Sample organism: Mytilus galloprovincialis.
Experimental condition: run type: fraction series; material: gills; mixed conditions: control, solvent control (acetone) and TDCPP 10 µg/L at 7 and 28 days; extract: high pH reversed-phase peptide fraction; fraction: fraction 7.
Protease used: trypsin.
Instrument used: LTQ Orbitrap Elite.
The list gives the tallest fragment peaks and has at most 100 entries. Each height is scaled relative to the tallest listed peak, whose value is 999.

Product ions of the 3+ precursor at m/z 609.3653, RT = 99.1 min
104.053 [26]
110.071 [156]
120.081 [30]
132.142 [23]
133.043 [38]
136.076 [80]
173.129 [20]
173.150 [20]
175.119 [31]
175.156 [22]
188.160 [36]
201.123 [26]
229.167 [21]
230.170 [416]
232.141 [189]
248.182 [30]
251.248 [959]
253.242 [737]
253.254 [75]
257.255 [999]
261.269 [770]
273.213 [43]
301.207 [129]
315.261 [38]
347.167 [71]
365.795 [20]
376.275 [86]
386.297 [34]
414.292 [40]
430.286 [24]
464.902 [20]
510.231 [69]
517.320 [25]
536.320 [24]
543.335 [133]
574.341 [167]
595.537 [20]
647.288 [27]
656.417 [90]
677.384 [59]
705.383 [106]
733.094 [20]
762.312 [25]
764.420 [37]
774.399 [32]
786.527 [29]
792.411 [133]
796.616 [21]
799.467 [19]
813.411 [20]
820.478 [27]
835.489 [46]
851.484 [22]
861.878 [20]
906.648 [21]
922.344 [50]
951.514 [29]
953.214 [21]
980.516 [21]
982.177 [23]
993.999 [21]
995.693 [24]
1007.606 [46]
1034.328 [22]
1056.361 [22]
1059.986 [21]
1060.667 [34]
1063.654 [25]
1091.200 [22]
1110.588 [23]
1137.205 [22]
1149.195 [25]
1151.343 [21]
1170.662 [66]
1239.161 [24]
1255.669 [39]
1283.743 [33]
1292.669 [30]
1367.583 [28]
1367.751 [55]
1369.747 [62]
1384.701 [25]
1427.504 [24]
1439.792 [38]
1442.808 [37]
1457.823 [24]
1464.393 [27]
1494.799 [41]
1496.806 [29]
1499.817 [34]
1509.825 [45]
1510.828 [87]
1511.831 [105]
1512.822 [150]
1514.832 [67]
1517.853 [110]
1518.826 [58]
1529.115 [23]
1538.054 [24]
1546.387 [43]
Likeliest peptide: [TMT6plex]-ALELYC[Carbamidomethyl]NK[TMT6plex]K[TMT6plex] (prob. 90%)
PTMs: a TMT 6/10/11-plex tag on the N-terminus, carbamidomethylation on C6, a TMT 6/10/11-plex tag on K8 and a TMT 6/10/11-plex tag on K9 | Molecular formula: C74[13C]12H143N16[15N]3O21S | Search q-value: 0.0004 | Protein's organism: Mytilus galloprovincialis | Observed mass: 1825.074 Da | Residues the ladder does not order: C6-K8
Ions assigned:
| m/z | ion |
|---|---|
| 133.04 | imm C(cam) |
| 136.08 | imm Y |
| 230.17 | whole tag |
| 273.21 | a1 |
| 301.21 | b1 |
| 376.28 | y1 |
| 386.30 | a2 |
| 414.29 | b2 |
| 543.34 | b3 |
| 656.42 | b4 |
| 1007.61 | y4 |
| 1170.66 | y5 |
| 1283.74 | y6 |